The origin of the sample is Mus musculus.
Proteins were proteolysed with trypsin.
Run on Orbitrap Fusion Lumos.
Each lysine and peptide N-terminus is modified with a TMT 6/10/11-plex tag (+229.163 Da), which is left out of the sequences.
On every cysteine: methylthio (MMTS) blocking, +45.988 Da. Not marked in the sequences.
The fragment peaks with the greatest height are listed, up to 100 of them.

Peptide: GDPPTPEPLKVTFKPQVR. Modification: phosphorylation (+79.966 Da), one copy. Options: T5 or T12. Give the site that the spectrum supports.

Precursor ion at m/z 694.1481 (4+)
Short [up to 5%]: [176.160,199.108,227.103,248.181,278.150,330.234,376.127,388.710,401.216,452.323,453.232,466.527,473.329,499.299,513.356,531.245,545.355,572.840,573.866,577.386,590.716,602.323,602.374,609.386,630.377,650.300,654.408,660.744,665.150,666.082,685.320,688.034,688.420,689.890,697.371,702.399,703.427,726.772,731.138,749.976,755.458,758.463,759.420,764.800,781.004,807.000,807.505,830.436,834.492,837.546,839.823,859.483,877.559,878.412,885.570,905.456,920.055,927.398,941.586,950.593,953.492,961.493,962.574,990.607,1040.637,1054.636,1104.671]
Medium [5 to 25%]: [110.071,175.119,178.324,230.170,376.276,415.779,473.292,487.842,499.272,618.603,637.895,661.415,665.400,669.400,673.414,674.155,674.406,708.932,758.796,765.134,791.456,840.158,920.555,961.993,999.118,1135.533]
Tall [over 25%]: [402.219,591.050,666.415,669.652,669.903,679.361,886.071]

Modified at T5: GDPPT(+79.97)PEPLKVTFKPQVR. When tested against y11+++ at 591.050, y13+++ at 666.415 and y11++ at 886.071, the placement at T5 holds and the placement at T12 does not.

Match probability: 0.99
Peaks accounted for: y1 +R = 175.12; y4 +PQV = 499.30; y7 +TFK = 1104.67; y8++ +V = 602.37; y9++ +K = 781.00; y10++ +L = 837.55; y11++ +P = 886.07; y11+++ = 591.05; y12++ +E = 950.59; y13++ +P = 999.12; y13+++ = 666.42; b2 +GD = 402.22; b3 +P = 499.27; y11-NH3++ = 877.56; y12-H2O++ = 941.59; y13-NH3++ = 990.61; y14-H3PO4++ = 1040.64; b5-H3PO4 = 679.36; b7-H3PO4 = 905.46; p-H3PO4++++ = 669.65; p-NH3++++ = 689.89; internal-PE-CO = 199.11; internal-PE = 227.10; internal-PPT(+79.97) = 376.13; intact tag = 230.17; p-H3PO4++++ isotope = 669.90